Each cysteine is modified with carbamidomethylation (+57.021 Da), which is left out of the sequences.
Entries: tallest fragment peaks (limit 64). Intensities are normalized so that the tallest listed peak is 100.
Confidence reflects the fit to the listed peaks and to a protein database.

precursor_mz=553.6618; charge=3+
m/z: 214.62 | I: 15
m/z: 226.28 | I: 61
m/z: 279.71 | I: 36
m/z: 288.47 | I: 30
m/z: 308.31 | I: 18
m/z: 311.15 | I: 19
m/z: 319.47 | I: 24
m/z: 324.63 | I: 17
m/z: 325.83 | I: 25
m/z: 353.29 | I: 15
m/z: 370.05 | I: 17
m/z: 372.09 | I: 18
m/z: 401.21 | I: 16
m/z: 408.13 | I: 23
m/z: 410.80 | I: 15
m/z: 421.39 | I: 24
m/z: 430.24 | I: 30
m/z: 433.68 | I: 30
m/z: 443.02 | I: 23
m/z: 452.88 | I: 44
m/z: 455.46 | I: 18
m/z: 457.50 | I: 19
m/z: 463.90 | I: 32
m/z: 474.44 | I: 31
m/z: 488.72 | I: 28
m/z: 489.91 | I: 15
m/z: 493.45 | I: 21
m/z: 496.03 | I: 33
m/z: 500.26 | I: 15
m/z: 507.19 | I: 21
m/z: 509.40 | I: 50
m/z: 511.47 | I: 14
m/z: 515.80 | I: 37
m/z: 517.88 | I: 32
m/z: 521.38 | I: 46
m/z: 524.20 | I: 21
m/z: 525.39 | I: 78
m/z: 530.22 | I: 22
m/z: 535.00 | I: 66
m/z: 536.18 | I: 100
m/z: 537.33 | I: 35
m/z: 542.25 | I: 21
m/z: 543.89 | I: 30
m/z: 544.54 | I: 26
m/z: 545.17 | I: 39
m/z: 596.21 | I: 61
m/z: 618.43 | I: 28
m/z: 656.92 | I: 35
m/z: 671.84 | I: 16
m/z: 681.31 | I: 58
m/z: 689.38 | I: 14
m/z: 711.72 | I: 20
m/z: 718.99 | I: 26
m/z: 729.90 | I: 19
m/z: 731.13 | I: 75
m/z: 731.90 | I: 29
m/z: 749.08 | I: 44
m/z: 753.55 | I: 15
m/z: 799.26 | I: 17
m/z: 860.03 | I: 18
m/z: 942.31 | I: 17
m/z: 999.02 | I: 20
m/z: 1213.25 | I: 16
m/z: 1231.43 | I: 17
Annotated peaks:
  214.62 b4++
  410.80 b12+++
  430.24 y4
  500.26 y5-NH3
  521.38 b10++
  618.43 y6
  729.90 y14++
  731.13 y7
  799.26 b8
Proposed peptide: VTVKDKGAEITSVIAK
Confidence: 0.90
Could also be: none found
Mods: none | Chemical formula: C73H131N19O24 | Calculated mass: 1657.9614 Da | Share of listed intensity explained: 14% | Taxon: Trichococcus patagoniensis | Precursor neutral mass: 1657.964 Da | Residues the ladder does not order: V1-T2, V3-K4, D5-A8, T11-S12, V13-K16

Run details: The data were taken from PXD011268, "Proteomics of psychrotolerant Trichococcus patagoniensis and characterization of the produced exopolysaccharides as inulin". Derived from Trichococcus patagoniensis. Recorded for this sample: strain: DSM 18806T; material: cells; treatment: growth at 30 °C; extract: French press lysate, in-gel tryptic digest; fraction: gel slice c. Cleavage enzyme: trypsin. These are CID spectra acquired on LTQ Orbitrap. Fragment masses are of low resolution, good to about 0.5 m/z.